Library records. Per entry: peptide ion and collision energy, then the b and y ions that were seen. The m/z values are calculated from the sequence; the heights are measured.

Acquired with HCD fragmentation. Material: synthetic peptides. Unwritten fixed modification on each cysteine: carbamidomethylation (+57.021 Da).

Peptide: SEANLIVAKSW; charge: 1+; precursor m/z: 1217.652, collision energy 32
217.082 13 b2+
288.119 11 b3+
292.129 7 y2+
402.162 41 b4+
420.224 24 y3+
491.261 28 y4+
515.246 100 b5+
590.330 23 y5+
628.330 40 b6+
703.414 6 y6+
727.398 18 b7+
798.436 12 b8+
926.531 3 b9+
1013.563 30 b10+

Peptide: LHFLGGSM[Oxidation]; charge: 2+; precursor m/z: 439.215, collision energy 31
166.053 83 y1+
251.150 100 b2+
253.085 31 y2+
310.107 4 y3+
367.128 6 y4+
398.219 86 b3+
511.303 8 b4+
568.324 7 b5+
625.346 13 b6+
712.378 9 b7+

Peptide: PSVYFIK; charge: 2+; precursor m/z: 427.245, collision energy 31
147.113 35 y1+
185.092 24 b2+
260.197 17 y2+
284.160 10 b3+
407.265 13 y3+
447.224 12 b4+
570.329 25 y4+
594.292 14 b5+
669.397 35 y5+
707.376 2 b6+
756.429 100 y6+

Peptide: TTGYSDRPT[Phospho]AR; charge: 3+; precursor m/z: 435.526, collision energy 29
175.119 28 y1+
203.103 65 b2+
246.156 67 y2+
340.666 24 y5++
398.179 43 y6++
441.695 34 y7++
523.227 13 y8++
551.737 100 y9++
602.261 29 y10++
680.324 12 y5+

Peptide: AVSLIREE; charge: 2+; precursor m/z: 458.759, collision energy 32
171.113 15 b2+
258.145 4 b3+
433.204 7 y3+
546.288 25 y4+
659.372 12 y5+
746.404 100 y6+
845.473 2 y7+

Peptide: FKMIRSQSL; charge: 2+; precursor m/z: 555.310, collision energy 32
132.102 3 y1+
219.134 4 y2+
276.171 12 b2+
407.211 6 b3+
446.247 2 b7++
481.776 17 y8++
489.763 2 b8++
590.326 8 y5+
676.396 1 b5+
703.410 23 y6+
763.428 1 b6+
834.450 100 y7+
891.487 4 b7+
962.545 6 y8+
978.519 1 b8+

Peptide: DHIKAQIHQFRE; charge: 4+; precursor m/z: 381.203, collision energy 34
148.060 3 y1+
253.093 100 b2+
283.158 3 b5++
290.148 2 y4++
304.162 14 y2+
315.175 4 b8+++
347.188 2 b6++
357.861 1 b9+++
358.677 26 y5++
366.177 24 b3+
386.212 3 y9+++
403.730 1 b7++
415.219 16 y6++
423.907 3 y10+++
451.230 39 y3+
469.593 3 y11+++
472.259 4 b8++
479.249 2 y7++
494.272 2 b4+
514.767 14 y8++
565.309 1 b5+
578.815 11 y9++
579.289 38 y4+
693.368 3 b6+
716.347 13 y5+
806.452 1 b7+
829.432 5 y6+

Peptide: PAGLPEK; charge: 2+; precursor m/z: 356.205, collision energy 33
147.113 21 y1+
169.097 13 b2+
226.119 28 b3+
276.155 13 y2+
339.203 28 b4+
373.208 100 y3+
486.292 4 y4+
543.314 12 y5+
614.351 31 y6+

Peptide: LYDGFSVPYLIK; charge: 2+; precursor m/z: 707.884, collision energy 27
147.113 11 y1+
260.197 8 y2+
277.155 30 b2+
373.281 7 y3+
392.182 15 b3+
449.203 6 b4+
536.344 3 y4+
596.271 5 b5+
633.397 100 y5+
683.304 3 b6+
732.465 23 y6+
782.372 6 b7+
819.497 53 y7+
879.425 2 b8+
966.566 15 y8+
1023.587 37 y9+
1138.614 98 y10+
1155.572 2 b10+
1301.678 12 y11+

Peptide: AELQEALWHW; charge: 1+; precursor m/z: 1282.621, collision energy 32
201.087 16 b2+
314.171 16 b3+
342.156 100 y2+
442.230 20 b4+
528.235 45 y3+
571.272 25 b5+
642.309 48 b6+
712.357 13 y5+
755.393 39 b7+
841.399 8 y6+
941.473 24 b8+
1082.542 10 y8+

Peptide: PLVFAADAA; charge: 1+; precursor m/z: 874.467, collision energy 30
161.092 4 y2+
211.144 85 b2+
310.213 100 b3+
418.193 4 y5+
457.281 37 b4+
528.318 35 b5+
565.262 6 y6+
599.355 17 b6+
714.382 31 b7+
785.419 9 b8+